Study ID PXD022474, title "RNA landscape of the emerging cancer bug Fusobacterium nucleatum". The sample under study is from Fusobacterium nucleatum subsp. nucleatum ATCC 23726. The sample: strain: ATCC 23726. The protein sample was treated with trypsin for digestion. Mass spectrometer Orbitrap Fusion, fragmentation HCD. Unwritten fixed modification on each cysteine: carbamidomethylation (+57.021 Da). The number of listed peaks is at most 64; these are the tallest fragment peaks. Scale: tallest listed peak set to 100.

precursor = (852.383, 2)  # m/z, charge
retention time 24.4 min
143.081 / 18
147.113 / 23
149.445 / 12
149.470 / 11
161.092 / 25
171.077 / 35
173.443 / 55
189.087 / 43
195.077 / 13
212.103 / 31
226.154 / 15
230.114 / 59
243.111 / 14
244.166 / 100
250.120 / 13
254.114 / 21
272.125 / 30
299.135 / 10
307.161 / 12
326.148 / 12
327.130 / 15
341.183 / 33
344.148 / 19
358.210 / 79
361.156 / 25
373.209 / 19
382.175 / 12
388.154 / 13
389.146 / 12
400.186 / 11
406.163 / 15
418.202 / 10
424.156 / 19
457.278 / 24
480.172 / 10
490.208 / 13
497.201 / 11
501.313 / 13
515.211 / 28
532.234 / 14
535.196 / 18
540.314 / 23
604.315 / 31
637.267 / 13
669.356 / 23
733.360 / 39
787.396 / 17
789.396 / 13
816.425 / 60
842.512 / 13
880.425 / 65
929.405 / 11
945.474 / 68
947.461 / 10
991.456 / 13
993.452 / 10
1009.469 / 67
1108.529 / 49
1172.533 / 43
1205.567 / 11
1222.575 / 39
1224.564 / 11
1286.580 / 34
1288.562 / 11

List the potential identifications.
TSTQNYEFEM[Oxidation]VNPK
Match confidence: 99%

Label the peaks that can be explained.
y2 at 244.166, y3 at 358.210, y8-CH4SO at 945.474, y8 at 1009.469, y7 at 880.425, y7-CH4SO at 816.425, internal TQ at 230.114, y9-CH4SO at 1108.529, y9 at 1172.533, b2 at 189.087, y10-CH4SO at 1222.575, y6 at 733.360, b2-H2O at 171.077, y10 at 1286.580, y3-NH3 at 341.183, internal NP at 212.103, y5 at 604.315, b3-H2O at 272.125, b5-NH3 at 515.211, internal M[Oxidation]VN at 361.156, a2 at 161.092, y4 at 457.278, y1 at 147.113, y5-CH4SO at 540.314, y6-CH4SO at 669.356, internal FEM[Oxidation] at 424.156, y2-H2O at 226.154, internal EFE at 406.163, internal QN at 243.111, b5 at 532.234, internal EFE-H2O at 388.154, y8-H2O at 991.456, b4-H2O at 400.186

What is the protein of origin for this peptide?
Uncharacterized protein (HMPREF0397_0016, D5R9Y1), residues 245 to 258.

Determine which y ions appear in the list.
y1, y2, y3, y4, y5, y6, y7, y8, y9 and y10.

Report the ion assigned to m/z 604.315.
The identity of the m/z 604.315 peak is y5: the last 5 residues (MVNPK), charge 1+.